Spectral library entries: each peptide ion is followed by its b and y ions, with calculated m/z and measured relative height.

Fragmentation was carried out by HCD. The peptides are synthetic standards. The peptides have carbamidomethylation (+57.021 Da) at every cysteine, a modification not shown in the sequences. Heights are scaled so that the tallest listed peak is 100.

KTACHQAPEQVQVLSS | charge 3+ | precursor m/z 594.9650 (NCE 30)
106.050 11 y1+
193.082 36 y2+
301.187 1 b3+
306.166 3 y3+
363.671 4 b6++
399.190 6 b7++
405.234 1 y4+
461.218 1 b4+
512.237 6 b9++
533.293 1 y5+
576.267 51 b10++
598.277 3 b5+
625.801 46 b11++
689.830 100 b12++
726.335 5 b6+
739.364 74 b13++
795.906 17 b14++
797.372 11 b7+
839.422 4 b15++
1023.468 2 b9+
1151.526 2 b10+
1250.595 3 b11+

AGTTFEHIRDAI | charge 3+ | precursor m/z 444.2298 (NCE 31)
129.066 31 b2+
132.102 72 y1+
203.139 8 y2+
362.709 38 y6++
427.230 16 y7++
474.267 51 y4+
500.764 70 y8++
551.288 98 y9++
564.775 31 b10++
587.351 64 y5+
601.812 38 y10++
630.323 100 y11++
724.410 81 y6+
853.453 56 y7+
1000.521 40 y8+

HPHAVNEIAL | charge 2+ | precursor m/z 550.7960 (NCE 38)
132.102 56 y1+
203.139 53 y2+
235.119 55 b2+
271.645 10 b5++
328.667 73 b6++
372.178 9 b3+
393.188 91 b7++
443.215 19 b4+
449.730 3 b8++
542.283 24 b5+
656.326 37 b6+
785.369 100 b7+
898.453 9 b8+
969.490 2 b9+

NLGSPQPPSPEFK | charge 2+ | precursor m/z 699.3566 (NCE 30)
147.113 2 y1+
228.134 38 b2+
285.156 13 b3+
294.181 5 y2+
372.188 17 b4+
401.211 4 y7++
423.224 1 y3+
465.240 1 y8++
469.241 1 b5+
513.766 14 y9++
520.277 10 y4+
557.282 2 y10++
597.299 5 b6+
607.309 2 y5+
642.335 1 y12++
694.352 1 b7+
704.361 7 y6+
801.414 100 y7+
878.437 1 b9+
929.473 2 y8+
1026.526 50 y9+
1104.532 1 b11+
1113.557 7 y10+
1170.579 29 y11+

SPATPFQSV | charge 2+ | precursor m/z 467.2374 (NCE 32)
118.086 95 y1+
185.092 21 b2+
205.118 100 y2+
256.129 19 b3+
357.177 55 b4+
454.230 23 b5+
601.298 35 b6+
729.357 11 b7+

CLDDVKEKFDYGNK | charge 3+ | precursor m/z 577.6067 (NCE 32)
147.113 64 y1+
261.156 11 y2+
274.122 31 b2+
481.241 33 y4+
564.788 11 y9++
596.267 12 y5+
614.322 35 y10++
671.836 14 y11++
729.349 100 y12++
743.336 32 y6+
785.891 14 y13++
1000.473 35 y8+

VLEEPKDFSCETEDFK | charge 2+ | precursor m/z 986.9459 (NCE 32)
147.113 34 y1+
213.160 85 b2+
294.181 100 y2+
342.202 47 b3+
409.208 26 y3+
471.245 17 b4+
538.251 13 y4+
568.298 1 b5+
639.298 21 y5+
667.800 1 b11++
696.393 1 b6+
703.301 10 y11++
718.324 3 b12++
751.827 75 y12++
768.341 8 y6+
811.420 10 b7+
816.348 6 y13++
840.359 2 b14++
880.870 12 y14++
928.372 12 y7+
937.412 15 y15++
958.488 6 b8+
1015.404 22 y8+
1045.520 4 b9+
1162.472 22 y9+
1205.551 4 b10+
1277.499 29 y10+
1334.593 5 b11+
1405.594 9 y11+
1435.641 2 b12+
1502.647 55 y12+
1564.684 2 b13+
1631.689 4 y13+
1679.710 13 b14+
1760.732 5 y14+
1826.779 1 b15+

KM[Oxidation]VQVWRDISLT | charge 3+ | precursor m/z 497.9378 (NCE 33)
120.066 100 y1+
233.150 6 y2+
252.136 1 b4++
276.138 5 b2+
375.206 2 b3+
472.760 2 b7++
503.265 4 b4+
530.274 27 b8++
559.304 1 y9++
586.816 18 b9++
602.333 3 b5+
608.838 1 y10++
630.332 49 b10++
686.874 7 b11++
890.473 1 y7+
1059.540 1 b8+
1259.656 1 b10+

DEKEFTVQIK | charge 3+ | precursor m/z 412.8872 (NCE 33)
147.113 100 y1+
244.166 9 y4++
245.077 11 b2+
260.197 51 y2+
388.255 29 y3+
487.324 53 y4+
496.792 5 y8++
502.214 27 b4+
649.283 11 b5+
750.330 5 b6+

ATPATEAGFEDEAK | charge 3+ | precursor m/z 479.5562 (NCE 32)
147.113 41 y1+
173.092 53 b2+
218.150 48 y2+
270.145 32 b3+
347.193 19 y3+
369.669 18 y6++
462.219 54 y4+
571.272 20 b6+
591.262 100 y5+
683.312 5 y13++
738.330 31 y6+
795.352 65 y7+
866.389 36 y8+
995.432 8 y9+

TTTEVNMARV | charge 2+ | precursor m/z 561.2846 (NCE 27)
203.103 47 b2+
274.187 5 y2+
345.224 11 y3+
433.193 12 b4+
460.237 7 y8++
476.265 13 y4+
590.308 70 y5+
689.376 64 y6+
818.419 43 y7+
919.467 100 y8+